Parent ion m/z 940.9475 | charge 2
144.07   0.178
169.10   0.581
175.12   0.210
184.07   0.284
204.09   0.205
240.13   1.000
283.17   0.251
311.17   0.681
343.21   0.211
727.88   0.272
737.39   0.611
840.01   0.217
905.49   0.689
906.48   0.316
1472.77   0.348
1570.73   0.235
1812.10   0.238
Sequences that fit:
  APAAPASAATS(ph)PAPAPEAPR (confidence 65%)
  APAAPASAAT(ph)SPAPAPEAPR (confidence 15%)
  APAAPAS(ph)AATSPAPAPEAPR (confidence 10%)
The fragments leave the site open.
From protein: Microtubule-associated protein homolog maph-1.1 (maph-1.1, P91859)
Position in protein: 360-379
Taxon: Caenorhabditis elegans
Measured neutral mass: 1879.880 Da
Peak annotations, taking the likeliest candidate:
- y_1, 175.12
- y_3, 343.21
- y_7, 737.39
- y_9, 905.49
- y_16, 1570.73
- b_2, 169.10
- b_3, 240.13
- b_4, 311.17
- a_4, 283.17

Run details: The sample material stems from Caenorhabditis elegans. Recorded for this sample: material: whole animals, neuronal proteins labelled by TurboID; genotype: pan-neuronal pkc-1(A160E) gain of function; pan-neuronal TurboID; time: young adult; extract: streptavidin-enriched proteins, phosphopeptides. Protease: trypsin. Note that the data were acquired on Q Exactive HF with HCD fragmentation.